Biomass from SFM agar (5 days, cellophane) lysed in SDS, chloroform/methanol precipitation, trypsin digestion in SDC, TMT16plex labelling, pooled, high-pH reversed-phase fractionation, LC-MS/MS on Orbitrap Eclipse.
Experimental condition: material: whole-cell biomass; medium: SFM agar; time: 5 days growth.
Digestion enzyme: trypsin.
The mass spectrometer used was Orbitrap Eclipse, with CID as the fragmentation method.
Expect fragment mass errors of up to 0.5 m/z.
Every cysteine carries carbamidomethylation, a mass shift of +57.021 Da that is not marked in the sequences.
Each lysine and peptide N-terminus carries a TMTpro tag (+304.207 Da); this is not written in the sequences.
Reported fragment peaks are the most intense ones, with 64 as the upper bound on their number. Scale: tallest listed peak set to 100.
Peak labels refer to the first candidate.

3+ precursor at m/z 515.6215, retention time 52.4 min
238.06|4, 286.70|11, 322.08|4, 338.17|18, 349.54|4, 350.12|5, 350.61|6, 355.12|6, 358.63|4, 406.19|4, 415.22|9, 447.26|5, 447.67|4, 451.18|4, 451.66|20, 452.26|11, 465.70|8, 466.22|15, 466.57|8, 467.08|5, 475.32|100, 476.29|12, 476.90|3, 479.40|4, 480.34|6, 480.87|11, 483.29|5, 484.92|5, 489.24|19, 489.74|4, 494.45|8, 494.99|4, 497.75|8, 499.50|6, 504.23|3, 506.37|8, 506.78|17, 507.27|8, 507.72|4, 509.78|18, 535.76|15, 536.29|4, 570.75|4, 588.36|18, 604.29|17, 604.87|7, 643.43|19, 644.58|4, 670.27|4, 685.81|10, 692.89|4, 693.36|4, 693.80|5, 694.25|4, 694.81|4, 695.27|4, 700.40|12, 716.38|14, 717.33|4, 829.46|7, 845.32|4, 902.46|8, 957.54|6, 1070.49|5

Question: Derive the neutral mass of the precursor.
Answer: 1543.843 Da, i.e. (m/z − 1.00728) × 3.

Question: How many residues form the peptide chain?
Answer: Residue count: 11.

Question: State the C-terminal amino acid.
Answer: R = arginine.

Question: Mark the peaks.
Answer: {"338.17": "y2", "588.36": "y4", "716.38": "y5", "358.63": "y5++", "902.46": "y7", "451.66": "y7++", "286.70": "b3++", "643.43": "b4", "700.40": "b5", "829.46": "b6", "415.22": "b6++", "957.54": "b7", "479.40": "b7++", "604.29": "b9++", "685.81": "b10++", "447.26": "a2", "475.32": "b2 or y3", "535.76": "y9++ or b8++", "509.78": "precursor-H2O+++", "644.58": "b4 isotope", "717.33": "y5 isotope"}

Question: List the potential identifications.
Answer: GLPAGEQIHYR
Conf.: 0.99